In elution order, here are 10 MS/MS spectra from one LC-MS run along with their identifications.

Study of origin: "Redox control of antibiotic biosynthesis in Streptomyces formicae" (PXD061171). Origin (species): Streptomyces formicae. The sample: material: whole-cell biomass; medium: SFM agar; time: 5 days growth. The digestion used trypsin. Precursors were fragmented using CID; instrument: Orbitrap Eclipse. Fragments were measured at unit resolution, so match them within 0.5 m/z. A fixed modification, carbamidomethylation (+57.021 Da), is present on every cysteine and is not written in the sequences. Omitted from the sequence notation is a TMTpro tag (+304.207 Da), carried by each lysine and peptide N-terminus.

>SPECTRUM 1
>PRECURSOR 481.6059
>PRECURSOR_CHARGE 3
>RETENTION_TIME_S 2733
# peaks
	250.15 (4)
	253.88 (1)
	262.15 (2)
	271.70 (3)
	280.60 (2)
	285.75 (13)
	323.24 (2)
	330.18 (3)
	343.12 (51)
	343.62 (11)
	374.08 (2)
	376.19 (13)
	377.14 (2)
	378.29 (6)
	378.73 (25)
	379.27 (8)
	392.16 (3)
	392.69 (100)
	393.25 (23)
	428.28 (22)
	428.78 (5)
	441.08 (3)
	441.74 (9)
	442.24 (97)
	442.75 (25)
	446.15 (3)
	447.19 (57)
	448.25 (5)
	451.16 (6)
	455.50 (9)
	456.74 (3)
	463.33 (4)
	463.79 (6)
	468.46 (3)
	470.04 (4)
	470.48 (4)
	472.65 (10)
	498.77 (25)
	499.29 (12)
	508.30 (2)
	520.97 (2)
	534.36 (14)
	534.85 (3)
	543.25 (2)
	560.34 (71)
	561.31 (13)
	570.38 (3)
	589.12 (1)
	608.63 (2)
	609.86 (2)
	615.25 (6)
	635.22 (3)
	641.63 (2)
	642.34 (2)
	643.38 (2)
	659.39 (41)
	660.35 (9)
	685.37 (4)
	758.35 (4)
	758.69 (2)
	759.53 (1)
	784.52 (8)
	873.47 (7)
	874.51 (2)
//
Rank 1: HGADVVLANSR
ID confidence: 0.99
Formula: C55[13C]7H104N18[15N]2O19
Cleavages seen: 7 of 10
Peak annotations: 376.19 (y3+ +NSR), 447.19 (y4+ +A), 560.34 (y5+ +L), 659.39 (y6+ +V), 330.18 (y6++), 873.47 (y8+ +DV), 472.65 (y9++ +A), 499.29 (b2+ +HG), 250.15 (b2++), 570.38 (b3+ +A), 285.75 (b3++), 685.37 (b4+ +D), 343.12 (b4++), 784.52 (b5+ +V), 392.69 (b5++), 442.75 (b6++ +V), 498.77 (b7++ +L), 534.36 (b8++ +A), 271.70 (y5-H2O++), 428.28 (y8-H2O++), 377.14 (y3+ M+1), 448.25 (y4+ M+1), 561.31 (y5+ M+1), 660.35 (y6+ M+1), 874.51 (y8+ M+1)

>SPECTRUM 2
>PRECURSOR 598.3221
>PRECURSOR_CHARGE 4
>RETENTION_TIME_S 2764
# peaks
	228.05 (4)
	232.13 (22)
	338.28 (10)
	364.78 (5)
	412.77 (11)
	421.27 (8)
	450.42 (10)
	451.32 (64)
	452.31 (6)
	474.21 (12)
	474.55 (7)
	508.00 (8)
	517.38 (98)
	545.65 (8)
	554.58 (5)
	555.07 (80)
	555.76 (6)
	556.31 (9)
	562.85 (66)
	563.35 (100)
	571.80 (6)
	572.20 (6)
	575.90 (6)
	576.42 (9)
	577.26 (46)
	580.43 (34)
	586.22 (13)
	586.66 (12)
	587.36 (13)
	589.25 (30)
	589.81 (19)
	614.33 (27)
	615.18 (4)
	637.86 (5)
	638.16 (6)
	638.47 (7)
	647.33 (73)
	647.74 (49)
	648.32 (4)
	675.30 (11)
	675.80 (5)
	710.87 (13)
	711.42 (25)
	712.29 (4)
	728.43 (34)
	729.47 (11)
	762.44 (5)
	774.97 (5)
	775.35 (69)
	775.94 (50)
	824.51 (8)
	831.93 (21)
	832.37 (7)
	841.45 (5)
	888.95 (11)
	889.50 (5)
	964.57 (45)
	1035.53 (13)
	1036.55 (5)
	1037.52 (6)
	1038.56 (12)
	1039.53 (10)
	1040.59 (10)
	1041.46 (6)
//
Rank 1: QHHEVGTAGQAEINYK
ID confidence: 0.90
Formula: C92[13C]14H166N26[15N]4O32
Cleavages seen: 6 of 15
Peak annotations: 451.32 (y1+ +K), 614.33 (y2+ +Y), 728.43 (y3+ +N), 364.78 (y3++), 841.45 (y4+ +I), 421.27 (y4++), 675.30 (b10++), 710.87 (b11++ +A), 775.35 (b12++ +E), 517.38 (b12+++), 831.93 (b13++ +I), 555.07 (b13+++), 888.95 (b14++ +N), 647.33 (b15+++ +Y), 824.51 (y4-NH3+), 452.31 (y1+ M+1), 615.18 (y2+ M+1), 729.47 (y3+ M+1)

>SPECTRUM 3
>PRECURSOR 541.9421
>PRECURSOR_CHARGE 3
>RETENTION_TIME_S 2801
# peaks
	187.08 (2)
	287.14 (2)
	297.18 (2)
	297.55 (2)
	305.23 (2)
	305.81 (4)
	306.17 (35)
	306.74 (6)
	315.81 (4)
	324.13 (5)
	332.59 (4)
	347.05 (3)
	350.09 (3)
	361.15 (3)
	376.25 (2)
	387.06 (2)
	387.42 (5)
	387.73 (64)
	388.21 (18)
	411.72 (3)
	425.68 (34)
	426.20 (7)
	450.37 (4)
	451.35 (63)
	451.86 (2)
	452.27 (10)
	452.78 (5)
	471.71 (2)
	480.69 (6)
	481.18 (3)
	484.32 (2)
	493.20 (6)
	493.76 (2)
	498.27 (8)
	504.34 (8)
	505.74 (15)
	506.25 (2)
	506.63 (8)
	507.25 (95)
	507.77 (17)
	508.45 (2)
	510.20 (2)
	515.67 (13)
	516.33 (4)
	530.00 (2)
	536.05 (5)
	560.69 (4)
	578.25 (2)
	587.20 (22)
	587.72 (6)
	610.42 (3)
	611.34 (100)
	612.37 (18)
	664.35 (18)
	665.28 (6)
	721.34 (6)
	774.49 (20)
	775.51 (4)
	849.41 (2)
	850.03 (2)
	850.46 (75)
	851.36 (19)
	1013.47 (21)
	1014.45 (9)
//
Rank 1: AGACGEYCK
ID confidence: 0.99
Formula: C56[13C]14H112N14[15N]4O21S2
Cleavages seen: 7 of 8
Peak annotations: 451.35 (y1+ +K), 611.34 (y2+ +C), 306.17 (y2++), 774.49 (y3+ +Y), 387.73 (y3++), 480.69 (y5++ +GE), 560.69 (y6++ +C), 376.25 (b1+ +A), 504.34 (b3+ +GA), 664.35 (b4+ +C), 721.34 (b5+ +G), 361.15 (b5++), 850.46 (b6+ +E), 425.68 (b6++), 1013.47 (b7+ +Y), 507.25 (b7++), 498.27 (b7-H2O++), 587.20 (b8++ or y7-H2O++), 612.37 (y2+ M+1), 665.28 (b4+ M+1), 775.51 (y3+ M+1), 851.36 (b6+ M+1), 1014.45 (b7+ M+1)

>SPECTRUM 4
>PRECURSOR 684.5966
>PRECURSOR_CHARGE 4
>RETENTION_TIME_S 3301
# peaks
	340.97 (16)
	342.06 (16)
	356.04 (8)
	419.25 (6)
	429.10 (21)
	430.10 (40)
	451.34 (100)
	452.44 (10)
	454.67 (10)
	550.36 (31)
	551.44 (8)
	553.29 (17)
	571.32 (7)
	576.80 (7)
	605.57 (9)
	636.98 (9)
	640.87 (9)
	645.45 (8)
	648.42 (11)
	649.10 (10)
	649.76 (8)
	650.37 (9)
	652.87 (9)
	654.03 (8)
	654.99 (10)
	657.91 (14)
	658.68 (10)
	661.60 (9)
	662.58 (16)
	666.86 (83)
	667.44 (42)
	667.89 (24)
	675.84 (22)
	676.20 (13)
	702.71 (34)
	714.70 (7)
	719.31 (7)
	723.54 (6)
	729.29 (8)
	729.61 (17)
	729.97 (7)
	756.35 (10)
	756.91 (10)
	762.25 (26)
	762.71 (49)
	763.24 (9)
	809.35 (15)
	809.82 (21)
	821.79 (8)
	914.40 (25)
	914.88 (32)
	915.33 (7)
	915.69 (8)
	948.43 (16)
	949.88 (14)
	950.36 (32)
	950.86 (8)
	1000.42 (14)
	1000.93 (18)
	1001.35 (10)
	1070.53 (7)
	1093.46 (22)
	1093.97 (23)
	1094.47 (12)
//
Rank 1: STSEAQDEFEGRDAATGEVK
ID confidence: 0.99
Formula: C102[13C]14H185N27[15N]4O44
Cleavages seen: 8 of 19
Peak annotations: 451.34 (y1+ +K), 550.36 (y2+ +V), 419.25 (y5++ +TGE), 652.87 (y15+++), 576.80 (b8++), 714.70 (b10++ +FE), 821.79 (b12++ +GR), 950.36 (b15++ +DAA), 1000.93 (b16++ +T), 1093.97 (b18++ +GE), 914.40 (b14++ or y14++), 452.44 (y1+ M+1), 551.44 (y2+ M+1)

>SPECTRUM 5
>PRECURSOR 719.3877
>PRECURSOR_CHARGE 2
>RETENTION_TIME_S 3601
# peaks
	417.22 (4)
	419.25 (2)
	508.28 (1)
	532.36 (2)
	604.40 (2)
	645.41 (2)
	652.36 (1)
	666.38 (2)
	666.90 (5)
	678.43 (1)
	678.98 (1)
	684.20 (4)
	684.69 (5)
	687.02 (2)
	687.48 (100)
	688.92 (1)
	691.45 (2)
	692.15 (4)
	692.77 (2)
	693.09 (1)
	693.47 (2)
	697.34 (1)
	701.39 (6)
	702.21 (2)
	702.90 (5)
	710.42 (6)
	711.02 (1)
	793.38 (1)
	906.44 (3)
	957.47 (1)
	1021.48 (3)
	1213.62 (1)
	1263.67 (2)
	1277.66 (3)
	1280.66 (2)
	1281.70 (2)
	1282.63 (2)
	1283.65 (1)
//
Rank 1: NIIGGM[Oxidation]DLER
ID confidence: 0.90
Formula: C54[13C]7H105N15[15N]2O20S
Cleavages seen: 3 of 9
Peak annotations: 417.22 (y3+ +LER), 645.41 (b3+ +NII), 1021.48 (b7+), 1263.67 (b9+ +LE), 710.42 (precursor-H2O++)

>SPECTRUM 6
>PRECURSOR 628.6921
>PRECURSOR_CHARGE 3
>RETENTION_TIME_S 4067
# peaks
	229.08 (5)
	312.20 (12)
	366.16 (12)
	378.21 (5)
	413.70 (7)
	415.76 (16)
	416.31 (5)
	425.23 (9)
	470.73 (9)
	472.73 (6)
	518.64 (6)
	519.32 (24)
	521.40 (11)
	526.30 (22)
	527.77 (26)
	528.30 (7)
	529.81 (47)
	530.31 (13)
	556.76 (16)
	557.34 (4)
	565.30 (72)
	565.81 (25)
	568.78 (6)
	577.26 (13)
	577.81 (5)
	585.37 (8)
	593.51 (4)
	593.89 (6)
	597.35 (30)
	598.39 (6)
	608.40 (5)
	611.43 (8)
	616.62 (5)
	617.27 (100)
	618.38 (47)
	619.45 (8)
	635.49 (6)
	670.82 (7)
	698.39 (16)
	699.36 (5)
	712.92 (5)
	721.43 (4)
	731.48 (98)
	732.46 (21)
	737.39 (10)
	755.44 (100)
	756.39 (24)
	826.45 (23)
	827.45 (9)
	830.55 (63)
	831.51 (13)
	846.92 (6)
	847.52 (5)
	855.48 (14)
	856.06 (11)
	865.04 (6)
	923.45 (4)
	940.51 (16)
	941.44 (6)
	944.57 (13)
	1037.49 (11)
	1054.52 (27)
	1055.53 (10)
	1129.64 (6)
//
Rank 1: VDVLVNNAGTATLHR
ID confidence: 0.99
Formula: C75[13C]7H139N23[15N]2O25
Cleavages seen: 12 of 14
Peak annotations: 312.20 (y2+ +HR), 425.23 (y3+ +L), 526.30 (y4+ +T), 597.35 (y5+ +A), 698.39 (y6+ +T), 755.44 (y7+ +G), 378.21 (y7++), 826.45 (y8+ +A), 413.70 (y8++), 940.51 (y9+ +N), 470.73 (y9++), 1054.52 (y10+ +N), 527.77 (y10++), 577.26 (y11++ +V), 519.32 (b2+ +VD), 731.48 (b4+ +VL), 830.55 (b5+ +V), 415.76 (b5++), 944.57 (b6+ +N), 529.81 (b7++ +N), 1129.64 (b8+ +A), 565.30 (b8++), 593.89 (b9++ +G), 855.48 (b14++), 737.39 (y7-H2O+), 923.45 (y9-NH3+), 1037.49 (y10-NH3+), 635.49 (b10-H2O++), 721.43 (b12-H2O++), 598.39 (y5+ M+1), 699.36 (y6+ M+1), 732.46 (b4+ M+1), 756.39 (y7+ M+1), 827.45 (y8+ M+1), 831.51 (b5+ M+1), 941.44 (y9+ M+1), 1055.53 (y10+ M+1)

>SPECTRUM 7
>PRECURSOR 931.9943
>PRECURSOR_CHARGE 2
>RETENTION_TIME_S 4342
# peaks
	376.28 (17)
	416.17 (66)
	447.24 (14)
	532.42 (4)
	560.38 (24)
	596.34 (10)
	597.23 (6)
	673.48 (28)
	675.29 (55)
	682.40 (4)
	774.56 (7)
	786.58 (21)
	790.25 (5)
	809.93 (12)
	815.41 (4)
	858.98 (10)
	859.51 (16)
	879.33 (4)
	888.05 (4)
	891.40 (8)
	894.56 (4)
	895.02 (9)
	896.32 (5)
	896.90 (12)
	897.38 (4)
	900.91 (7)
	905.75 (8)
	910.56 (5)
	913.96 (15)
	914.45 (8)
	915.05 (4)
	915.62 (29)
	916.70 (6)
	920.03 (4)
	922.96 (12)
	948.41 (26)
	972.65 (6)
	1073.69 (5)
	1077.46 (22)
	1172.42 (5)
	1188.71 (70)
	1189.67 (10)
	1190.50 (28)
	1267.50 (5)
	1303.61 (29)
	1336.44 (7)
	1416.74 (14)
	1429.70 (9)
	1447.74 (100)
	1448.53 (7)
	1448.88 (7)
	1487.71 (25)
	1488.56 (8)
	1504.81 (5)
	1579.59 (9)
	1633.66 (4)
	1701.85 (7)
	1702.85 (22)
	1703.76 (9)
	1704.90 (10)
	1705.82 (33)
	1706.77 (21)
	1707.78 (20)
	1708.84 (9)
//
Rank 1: AALLLEGTDGSDGPSR
ID confidence: 0.99
Formula: C72[13C]7H132N20[15N]2O29
Cleavages seen: 11 of 15
Peak annotations: 416.17 (y4+), 675.29 (y7+ +GSD), 790.25 (y8+ +D), 891.40 (y9+ +T), 948.41 (y10+ +G), 1077.46 (y11+ +E), 1190.50 (y12+ +L), 1303.61 (y13+ +L), 1416.74 (y14+ +L), 1487.71 (y15+ +A), 376.28 (b1+ +A), 447.24 (b2+ +A), 560.38 (b3+ +L), 673.48 (b4+ +L), 786.58 (b5+ +L), 915.62 (b6+ +E), 972.65 (b7+ +G), 1073.69 (b8+ +T), 1188.71 (b9+ +D), 1447.74 (b12+ +GSD), 1504.81 (b13+ +G), 1172.42 (y12-H2O+), 1429.70 (b12-H2O+), 532.42 (a3+), 922.96 (precursor-H2O++), 916.70 (b6+ M+1), 1189.67 (b9+ M+1), 1488.56 (y15+ M+1)

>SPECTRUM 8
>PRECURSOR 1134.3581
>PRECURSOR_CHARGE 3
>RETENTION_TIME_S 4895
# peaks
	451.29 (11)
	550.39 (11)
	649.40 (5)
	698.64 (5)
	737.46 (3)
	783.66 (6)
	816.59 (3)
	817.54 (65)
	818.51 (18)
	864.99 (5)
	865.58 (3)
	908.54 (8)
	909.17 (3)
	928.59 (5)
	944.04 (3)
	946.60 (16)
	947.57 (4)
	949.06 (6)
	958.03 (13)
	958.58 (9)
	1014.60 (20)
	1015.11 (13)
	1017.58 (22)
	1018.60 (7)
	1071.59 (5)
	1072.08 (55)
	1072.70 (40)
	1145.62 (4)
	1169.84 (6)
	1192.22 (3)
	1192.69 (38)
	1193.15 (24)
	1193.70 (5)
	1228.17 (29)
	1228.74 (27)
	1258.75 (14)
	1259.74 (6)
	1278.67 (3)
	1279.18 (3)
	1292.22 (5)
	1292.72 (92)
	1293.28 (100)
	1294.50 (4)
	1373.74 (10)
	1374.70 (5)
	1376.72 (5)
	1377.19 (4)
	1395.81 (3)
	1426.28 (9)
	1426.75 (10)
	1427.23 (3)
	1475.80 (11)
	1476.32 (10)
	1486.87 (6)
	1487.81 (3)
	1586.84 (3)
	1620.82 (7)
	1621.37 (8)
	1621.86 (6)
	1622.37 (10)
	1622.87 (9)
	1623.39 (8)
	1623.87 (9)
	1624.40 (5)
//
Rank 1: KKPEGIYSVIDLQAEPAVVK
ID confidence: 0.99
Formula: C132[13C]28H266N28[15N]8O42
Cleavages seen: 16 of 19
Peak annotations: 451.29 (y1+ +K), 550.39 (y2+ +V), 649.40 (y3+ +V), 817.54 (y5+ +PA), 946.60 (y6+ +E), 1017.58 (y7+ +A), 1145.62 (y8+ +Q), 1258.75 (y9+ +L), 1373.74 (y10+ +D), 1486.87 (y11+ +I), 737.46 (b1+ +K), 1169.84 (b2+ +K), 1395.81 (b4+ +PE), 698.64 (b4++), 783.66 (b6++ +GI), 864.99 (b7++ +Y), 908.54 (b8++ +S), 958.03 (b9++ +V), 1014.60 (b10++ +I), 1072.08 (b11++ +D), 1192.69 (b13++ +LQ), 1228.17 (b14++ +A), 1292.72 (b15++ +E), 1376.72 (b17++ +PA), 1426.75 (b18++ +V), 1475.80 (b19++ +V), 928.59 (y6-H2O+), 818.51 (y5+ M+1), 947.57 (y6+ M+1), 1018.60 (y7+ M+1), 1259.74 (y9+ M+1), 1374.70 (y10+ M+1), 1487.81 (y11+ M+1)

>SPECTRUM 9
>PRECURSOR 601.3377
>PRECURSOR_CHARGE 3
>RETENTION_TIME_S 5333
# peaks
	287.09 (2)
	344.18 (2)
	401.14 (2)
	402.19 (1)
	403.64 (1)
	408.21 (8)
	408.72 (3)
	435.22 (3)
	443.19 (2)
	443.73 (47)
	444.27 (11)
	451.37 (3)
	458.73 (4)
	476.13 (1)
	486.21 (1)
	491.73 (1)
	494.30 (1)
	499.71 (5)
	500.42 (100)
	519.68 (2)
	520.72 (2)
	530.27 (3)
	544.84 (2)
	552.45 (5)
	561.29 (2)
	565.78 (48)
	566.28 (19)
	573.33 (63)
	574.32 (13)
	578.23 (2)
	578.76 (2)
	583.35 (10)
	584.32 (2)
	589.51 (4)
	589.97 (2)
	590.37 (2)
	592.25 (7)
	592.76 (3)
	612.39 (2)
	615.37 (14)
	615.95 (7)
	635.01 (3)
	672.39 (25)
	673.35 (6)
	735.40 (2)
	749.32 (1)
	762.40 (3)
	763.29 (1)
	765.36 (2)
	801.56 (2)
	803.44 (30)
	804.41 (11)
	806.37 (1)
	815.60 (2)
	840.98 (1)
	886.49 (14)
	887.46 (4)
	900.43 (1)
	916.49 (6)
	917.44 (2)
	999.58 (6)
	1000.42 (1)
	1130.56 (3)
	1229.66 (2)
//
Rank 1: LGPDQALMVPIGMR
ID confidence: 0.99
Formula: C73[13C]7H137N19[15N]2O21S2
Cleavages seen: 4 of 13
Peak annotations: 573.33 (y5+), 672.39 (y6+ +V), 803.44 (y7+ +M), 916.49 (y8+ +L), 458.73 (y8++), 886.49 (b6+), 443.73 (b6++), 999.58 (b7+ +L), 500.42 (b7++), 1130.56 (b8+ +M), 565.78 (b8++), 1229.66 (b9+ +V), 615.37 (b9++), 574.32 (y5+ M+1), 673.35 (y6+ M+1), 804.41 (y7+ M+1), 887.46 (b6+ M+1), 917.44 (y8+ M+1), 1000.42 (b7+ M+1)

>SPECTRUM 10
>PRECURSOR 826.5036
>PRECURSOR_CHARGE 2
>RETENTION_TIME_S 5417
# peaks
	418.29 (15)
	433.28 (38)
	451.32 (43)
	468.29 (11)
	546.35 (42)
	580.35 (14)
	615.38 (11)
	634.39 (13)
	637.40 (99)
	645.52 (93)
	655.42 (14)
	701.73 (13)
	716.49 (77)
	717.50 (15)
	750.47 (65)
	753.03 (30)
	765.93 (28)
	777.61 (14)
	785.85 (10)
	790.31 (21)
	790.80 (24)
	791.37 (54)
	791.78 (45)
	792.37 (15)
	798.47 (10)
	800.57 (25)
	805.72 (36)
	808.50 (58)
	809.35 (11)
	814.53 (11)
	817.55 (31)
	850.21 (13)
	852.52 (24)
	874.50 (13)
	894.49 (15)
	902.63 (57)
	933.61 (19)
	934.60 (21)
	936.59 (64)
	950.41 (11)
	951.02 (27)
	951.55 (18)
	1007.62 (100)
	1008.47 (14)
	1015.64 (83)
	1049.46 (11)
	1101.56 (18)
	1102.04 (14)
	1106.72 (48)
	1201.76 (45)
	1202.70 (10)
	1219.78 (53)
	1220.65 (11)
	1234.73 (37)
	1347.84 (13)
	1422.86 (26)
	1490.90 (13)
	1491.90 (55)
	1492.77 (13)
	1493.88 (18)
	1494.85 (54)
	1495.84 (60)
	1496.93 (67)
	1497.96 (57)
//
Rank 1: QLVAWLGEK
ID confidence: 0.99
Formula: C65[13C]14H128N14[15N]4O19
Cleavages seen: 8 of 8
Peak annotations: 451.32 (y1+ +K), 580.35 (y2+ +E), 637.40 (y3+ +G), 750.47 (y4+ +L), 936.59 (y5+ +W), 1007.62 (y6+ +A), 1106.72 (y7+ +V), 1219.78 (y8+ +L), 433.28 (b1+ +Q), 546.35 (b2+ +L), 645.52 (b3+ +V), 716.49 (b4+ +A), 902.63 (b5+ +W), 1015.64 (b6+ +L), 1201.76 (b8+ +GE), 817.55 (precursor-H2O++), 717.50 (b4+ M+1), 1008.47 (y6+ M+1), 1220.65 (y8+ M+1)